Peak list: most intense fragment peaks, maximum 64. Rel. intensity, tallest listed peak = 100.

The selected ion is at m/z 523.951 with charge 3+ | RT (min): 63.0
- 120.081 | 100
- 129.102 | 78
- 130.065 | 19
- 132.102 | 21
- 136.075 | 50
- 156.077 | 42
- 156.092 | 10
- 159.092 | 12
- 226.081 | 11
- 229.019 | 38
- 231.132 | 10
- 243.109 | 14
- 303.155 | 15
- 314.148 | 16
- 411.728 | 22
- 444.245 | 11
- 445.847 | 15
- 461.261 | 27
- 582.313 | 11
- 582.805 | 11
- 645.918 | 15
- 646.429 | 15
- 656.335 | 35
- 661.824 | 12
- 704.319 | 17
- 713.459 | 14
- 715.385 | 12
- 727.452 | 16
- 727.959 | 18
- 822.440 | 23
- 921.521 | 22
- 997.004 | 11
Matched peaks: y1 +I = 132.102; b7 = 822.440; b7 2+ = 411.728; b8 +V = 921.521; b8 2+ = 461.261; b10 2+ +QN = 582.313; F immonium = 120.081
Candidates, best first:
- KSHVEQLVQNQFI (prob. 0.90)
Formula: C70H112N20O21; Monoisotopic mass: 1568.8311 Da; Intensity explained: 30%; Bond coverage: 4 of 12; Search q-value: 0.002; Source protein: Threonine synthase-like 1 (THNSL1, Q8IYQ7); Neutral mass: 1568.831 Da; Order not fixed by the main ion series: K1-L7, Q9-N10, Q11-F12

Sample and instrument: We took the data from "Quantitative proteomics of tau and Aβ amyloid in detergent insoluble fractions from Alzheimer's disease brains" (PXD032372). The sample was prepared from Homo sapiens. Experimental condition: material: frontal cortex; clinical group: Alzheimer's disease. Proteins were proteolysed with Lys-N. The peptide ions were fragmented by HCD; the mass spectrometer was Orbitrap Eclipse.